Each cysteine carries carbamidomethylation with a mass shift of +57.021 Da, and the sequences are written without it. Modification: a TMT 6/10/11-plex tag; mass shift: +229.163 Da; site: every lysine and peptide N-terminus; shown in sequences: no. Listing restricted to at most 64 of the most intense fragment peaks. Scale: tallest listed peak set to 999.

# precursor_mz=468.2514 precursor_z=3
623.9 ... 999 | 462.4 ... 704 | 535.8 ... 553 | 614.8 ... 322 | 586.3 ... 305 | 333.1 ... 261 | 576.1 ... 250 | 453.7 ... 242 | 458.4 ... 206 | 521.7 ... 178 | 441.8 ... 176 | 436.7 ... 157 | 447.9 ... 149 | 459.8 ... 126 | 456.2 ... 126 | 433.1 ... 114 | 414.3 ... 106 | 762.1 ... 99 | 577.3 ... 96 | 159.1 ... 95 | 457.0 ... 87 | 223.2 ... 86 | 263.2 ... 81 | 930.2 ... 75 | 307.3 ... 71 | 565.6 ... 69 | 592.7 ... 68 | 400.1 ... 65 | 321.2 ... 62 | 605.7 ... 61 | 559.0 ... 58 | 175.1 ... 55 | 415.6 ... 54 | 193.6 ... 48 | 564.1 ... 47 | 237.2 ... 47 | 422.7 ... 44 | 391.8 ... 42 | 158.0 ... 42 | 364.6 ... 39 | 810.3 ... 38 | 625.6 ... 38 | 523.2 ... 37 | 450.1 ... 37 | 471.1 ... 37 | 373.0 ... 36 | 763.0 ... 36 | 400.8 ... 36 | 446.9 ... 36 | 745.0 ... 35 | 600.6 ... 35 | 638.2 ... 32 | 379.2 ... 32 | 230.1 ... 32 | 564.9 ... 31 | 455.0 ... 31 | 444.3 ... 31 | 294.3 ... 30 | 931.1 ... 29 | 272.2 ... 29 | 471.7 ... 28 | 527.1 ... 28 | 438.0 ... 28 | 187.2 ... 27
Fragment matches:
175.1,y1 +R
333.1,y3 +TG
576.1,y5 +NE
762.1,y6 +W
930.2,y8 +PA
414.3,b5^2
535.8,b7^2 +NE
586.3,b8^2 +T
614.8,b9^2 +G
456.2,b2-NH3
159.1,W immonium
577.3,y5+i
763.0,y6+i
931.1,y8+i
Candidate: RSPAWNETGR
Match confidence: 99%
Calculated monoisotopic mass: 1401.7316 Da; Mass error: +0.5 ppm; Cleavages seen: 6 of 9; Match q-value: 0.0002; Species: Mus musculus

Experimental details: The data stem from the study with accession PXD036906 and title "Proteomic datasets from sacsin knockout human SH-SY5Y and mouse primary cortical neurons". The sample under study is from Mus musculus. Cleaved with trypsin. Fragmentation | CID. Expect fragment mass errors of up to 0.5 m/z.